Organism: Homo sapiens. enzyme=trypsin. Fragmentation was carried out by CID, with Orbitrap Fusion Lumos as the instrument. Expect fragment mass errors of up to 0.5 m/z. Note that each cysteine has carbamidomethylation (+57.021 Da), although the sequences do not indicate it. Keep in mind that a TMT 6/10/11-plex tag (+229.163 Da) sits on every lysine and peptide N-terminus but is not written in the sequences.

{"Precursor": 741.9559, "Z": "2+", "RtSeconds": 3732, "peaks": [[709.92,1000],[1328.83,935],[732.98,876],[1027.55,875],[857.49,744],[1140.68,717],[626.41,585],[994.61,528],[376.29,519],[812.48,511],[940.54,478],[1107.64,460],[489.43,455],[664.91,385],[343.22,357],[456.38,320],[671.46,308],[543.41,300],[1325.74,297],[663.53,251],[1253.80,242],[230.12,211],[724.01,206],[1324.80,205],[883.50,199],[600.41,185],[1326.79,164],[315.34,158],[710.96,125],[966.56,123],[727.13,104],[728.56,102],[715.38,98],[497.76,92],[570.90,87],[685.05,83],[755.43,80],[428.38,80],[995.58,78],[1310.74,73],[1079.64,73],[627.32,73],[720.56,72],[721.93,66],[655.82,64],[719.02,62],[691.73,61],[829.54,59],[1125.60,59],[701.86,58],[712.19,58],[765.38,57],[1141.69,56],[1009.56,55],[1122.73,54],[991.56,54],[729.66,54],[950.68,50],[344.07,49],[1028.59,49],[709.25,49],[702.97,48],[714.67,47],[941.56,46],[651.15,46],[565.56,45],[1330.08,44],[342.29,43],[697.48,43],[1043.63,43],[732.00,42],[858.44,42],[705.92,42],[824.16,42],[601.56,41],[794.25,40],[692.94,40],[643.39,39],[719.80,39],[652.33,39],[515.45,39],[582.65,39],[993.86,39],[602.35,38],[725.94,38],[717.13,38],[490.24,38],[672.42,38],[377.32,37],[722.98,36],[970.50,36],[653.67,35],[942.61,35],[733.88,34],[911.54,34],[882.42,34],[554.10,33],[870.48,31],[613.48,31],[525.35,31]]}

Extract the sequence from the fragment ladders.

Taking the precursor at m/z 741.9559 with its charge of 2+, we get a neutral mass of 1481.897 Da.

From a start of water plus a proton (19.018), the y ions read from the C-terminal end:
y1 376.29: +357.27 = K(+229.16)
y2 489.43: +113.14 = L/I
y3 626.41: +136.98 = H
y4 755.43: +129.02 = E
y5 812.48: +57.05 = G
y6 883.50: +71.02 = A
y7 940.54: +57.04 = G
y8 1027.55: +87.01 = S
y9 1140.68: +113.13 = L/I
How far from the last y ion to MH+? 342.22 = L/I with the terminal +229.16

b-ion ladder, read starting at the N-terminus, from a single proton (1.007):
b1 343.22: +342.21 = L/I with the terminal +229.16
b2 456.38: +113.16 = L/I
b3 543.41: +87.03 = S
b4 600.41: +57.00 = G
b5 671.46: +71.05 = A
b6 728.56: +57.10 = G
b7 857.49: +128.93 = E
b8 994.61: +137.12 = H
b9 1107.64: +113.03 = L/I
From the last b ion up to MH+ less water: 357.25 = K(+229.16)

For the matched peptide, LLSGAGEHLK, the calculated mass is 1481.897 Da. Telling L from I takes more than these masses.

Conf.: 99%
Fragment matches: 376.29: y1, 489.43: y2, 626.41: y3, 755.43: y4, 812.48: y5, 883.50: y6, 940.54: y7, 1027.55: y8, 1140.68: y9, 570.90: y9++, 343.22: b1, 456.38: b2, 543.41: b3, 600.41: b4, 671.46: b5, 728.56: b6, 857.49: b7, 994.61: b8, 497.76: b8++, 1107.64: b9, 1009.56: y8-H2O, 1122.73: y9-H2O, 525.35: b3-H2O, 315.34: a1, 428.38: a2, 515.45: a3, 643.39: a5, 829.54: a7, 966.56: a8, 1079.64: a9, 732.98: precursor-H2O++, 377.32: y1 isotope, 490.24: y2 isotope, 601.56: b4 isotope, 627.32: y3 isotope, 672.42: b5 isotope, 729.66: b6 isotope, 858.44: b7 isotope, 941.56: y7 isotope, 995.58: b8 isotope, 1028.59: y8 isotope, 1141.69: y9 isotope